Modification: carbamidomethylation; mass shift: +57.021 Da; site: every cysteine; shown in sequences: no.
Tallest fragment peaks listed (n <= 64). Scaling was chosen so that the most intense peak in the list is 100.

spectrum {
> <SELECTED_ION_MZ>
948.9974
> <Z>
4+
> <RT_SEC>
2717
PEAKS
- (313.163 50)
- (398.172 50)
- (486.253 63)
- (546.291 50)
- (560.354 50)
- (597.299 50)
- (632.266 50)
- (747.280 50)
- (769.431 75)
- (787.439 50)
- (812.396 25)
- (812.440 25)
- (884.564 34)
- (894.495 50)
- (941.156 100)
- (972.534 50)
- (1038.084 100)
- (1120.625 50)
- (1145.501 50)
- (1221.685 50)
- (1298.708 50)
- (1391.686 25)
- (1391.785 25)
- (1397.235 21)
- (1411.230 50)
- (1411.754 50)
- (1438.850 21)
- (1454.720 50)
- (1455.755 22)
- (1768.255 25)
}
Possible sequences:
1. TGSVSIVAAVSPAGGDFSDPVTTATLGITQVFWGLDKK (prob. 0.60)
Peak identities:
y27^3: 941.156
y19^2: 1038.084
b11: 972.534
y9: 1120.625
y10: 1221.685
y27^2: 1411.230
y28^2: 1454.720
y12: 1391.785

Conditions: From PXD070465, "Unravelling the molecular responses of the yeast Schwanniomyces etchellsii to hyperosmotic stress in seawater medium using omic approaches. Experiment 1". Recorded for this sample: organism: Schwanniomyces etchellsii; strain: CECT 11406; material: yeast cells. The digestion used trypsin. Acquisition was done on TripleTOF 6600+.